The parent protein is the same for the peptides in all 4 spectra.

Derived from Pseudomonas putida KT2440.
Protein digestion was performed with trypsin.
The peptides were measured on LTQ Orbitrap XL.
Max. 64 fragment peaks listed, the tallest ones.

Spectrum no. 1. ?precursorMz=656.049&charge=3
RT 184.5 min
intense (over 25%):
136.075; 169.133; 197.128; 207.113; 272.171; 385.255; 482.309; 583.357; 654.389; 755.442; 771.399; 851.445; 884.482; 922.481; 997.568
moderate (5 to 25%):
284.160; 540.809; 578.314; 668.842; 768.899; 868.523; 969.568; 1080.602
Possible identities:
1) ALRSEVDILTLTATPIPR, 0.99
Matched peaks: y2 272.171; y3 385.255; y4 482.309; y5 583.357; y6 654.389; y7 755.442; y8 868.523; y9 969.568; b7 771.399; b8 884.482; b9 997.568; b10-18 1080.602; b10-18^2+ 540.809

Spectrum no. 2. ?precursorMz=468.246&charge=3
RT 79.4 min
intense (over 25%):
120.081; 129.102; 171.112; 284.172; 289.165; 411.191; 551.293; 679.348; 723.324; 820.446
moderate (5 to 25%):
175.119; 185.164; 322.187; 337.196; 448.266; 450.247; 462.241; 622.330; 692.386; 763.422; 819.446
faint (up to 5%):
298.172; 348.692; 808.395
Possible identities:
1) RYKFEGATQFR, 0.99
Matched peaks: y1 175.119; y2 322.187; y3 450.247; y4 551.293; y5 622.330; y6 679.348; y7 808.395; b3 448.266; b4^2+ 298.172; b4-18^2+ 289.165; precursor-18^3+ 462.241; F immonium 120.081

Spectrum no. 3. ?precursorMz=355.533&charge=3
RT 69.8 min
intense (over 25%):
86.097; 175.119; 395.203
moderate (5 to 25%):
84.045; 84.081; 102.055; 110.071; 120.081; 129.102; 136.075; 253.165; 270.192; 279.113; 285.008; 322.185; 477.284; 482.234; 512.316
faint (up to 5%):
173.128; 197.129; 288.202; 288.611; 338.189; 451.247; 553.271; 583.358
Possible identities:
1) LRLEASGYR, 0.99
Matched peaks: y1 175.119; y3 395.203; y4 482.234; y5 553.271; b2 270.192; b4 512.316; b5 583.358; b2-17 253.165; E-18 immonium 84.045; L/I immonium 86.097; E immonium 102.055; Y immonium 136.075

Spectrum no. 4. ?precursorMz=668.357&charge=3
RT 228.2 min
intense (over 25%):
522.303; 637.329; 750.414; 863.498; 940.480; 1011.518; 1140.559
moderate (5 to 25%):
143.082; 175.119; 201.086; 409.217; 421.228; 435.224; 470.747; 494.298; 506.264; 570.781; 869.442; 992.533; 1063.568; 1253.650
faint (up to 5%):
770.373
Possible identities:
1) AAEQVRDVAAELLDIYAR, 0.99
Matched peaks: y1 175.119; y3 409.217; y4 522.303; y5 637.329; y6 750.414; y7 863.498; y8 992.533; y9 1063.568; b2 143.082; b7 770.373; b8 869.442; b8^2+ 435.224; b9 940.480; b9^2+ 470.747; b10 1011.518; b10^2+ 506.264; b11 1140.559; b11^2+ 570.781; b12 1253.650; int(AE) 201.086

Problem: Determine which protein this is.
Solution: Transcription-repair-coupling factor (mfd, Q88KZ1).

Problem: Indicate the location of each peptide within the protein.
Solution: LRLEASGYR (143-151), AAEQVRDVAAELLDIYAR (559-576), ALRSEVDILTLTATPIPR (746-763), RYKFEGATQFR (1112-1122).

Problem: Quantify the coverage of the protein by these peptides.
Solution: In residues: 56 of 1149, or 5%.